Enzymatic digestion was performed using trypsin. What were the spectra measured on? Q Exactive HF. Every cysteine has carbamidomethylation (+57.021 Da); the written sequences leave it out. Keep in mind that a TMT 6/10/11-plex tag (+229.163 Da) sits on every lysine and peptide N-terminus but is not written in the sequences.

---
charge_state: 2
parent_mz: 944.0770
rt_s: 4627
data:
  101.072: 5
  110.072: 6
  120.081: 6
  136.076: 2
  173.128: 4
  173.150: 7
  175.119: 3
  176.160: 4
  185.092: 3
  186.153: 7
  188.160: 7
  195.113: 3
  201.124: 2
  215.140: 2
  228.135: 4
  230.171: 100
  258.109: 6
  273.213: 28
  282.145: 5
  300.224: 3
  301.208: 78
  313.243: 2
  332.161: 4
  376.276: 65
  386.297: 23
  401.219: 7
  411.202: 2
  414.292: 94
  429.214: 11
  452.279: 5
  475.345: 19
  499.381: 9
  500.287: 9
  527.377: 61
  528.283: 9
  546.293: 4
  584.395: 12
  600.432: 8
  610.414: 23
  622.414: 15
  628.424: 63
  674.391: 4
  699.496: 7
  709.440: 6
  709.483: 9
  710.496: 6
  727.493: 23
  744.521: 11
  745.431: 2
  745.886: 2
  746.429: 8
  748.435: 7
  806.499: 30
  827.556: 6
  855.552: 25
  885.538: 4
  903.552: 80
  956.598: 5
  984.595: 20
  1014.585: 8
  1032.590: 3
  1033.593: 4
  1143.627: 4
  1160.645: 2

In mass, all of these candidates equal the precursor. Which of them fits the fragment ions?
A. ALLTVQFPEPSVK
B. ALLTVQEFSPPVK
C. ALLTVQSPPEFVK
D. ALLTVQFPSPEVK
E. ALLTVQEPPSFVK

ALLTVQEPPSFVK (E). Matched b and y fragment ions: 11 for A, 13 for B, 11 for C, 11 for D and 16 for E.

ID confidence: confident
Explained peaks: 101.072 (Imm-Q), 120.081 (Imm-F), 173.128 (internal-TV-28), 185.092 (internal-PS), 195.113 (internal-PP), 201.124 (internal-TV), 215.140 (internal-LT), 228.135 (internal-VQ), 230.171 (cleaved tag), 258.109 (internal-QE), 273.213 (a1), 282.145 (internal-PPS), 301.208 (b1), 332.161 (internal-PSF), 376.276 (y1), 386.297 (a2), 414.292 (b2), 429.214 (internal-PPSF), 452.279 (y6^2), 475.345 (y2), 499.381 (a3), 527.377 (b3), 528.283 (internal-PPSFV), 600.432 (a4), 610.414 (b4-18), 622.414 (y3), 628.424 (b4), 699.496 (a5), 709.440 (y4), 709.483 (b5-18), 727.493 (b5), 806.499 (y5), 827.556 (a6), 855.552 (b6), 885.538 (y6-18), 903.552 (y6), 956.598 (a7), 984.595 (b7), 1014.585 (y7-18), 1032.590 (y7), 1033.593 (y7 iso1), 1143.627 (y8-17), 1160.645 (y8)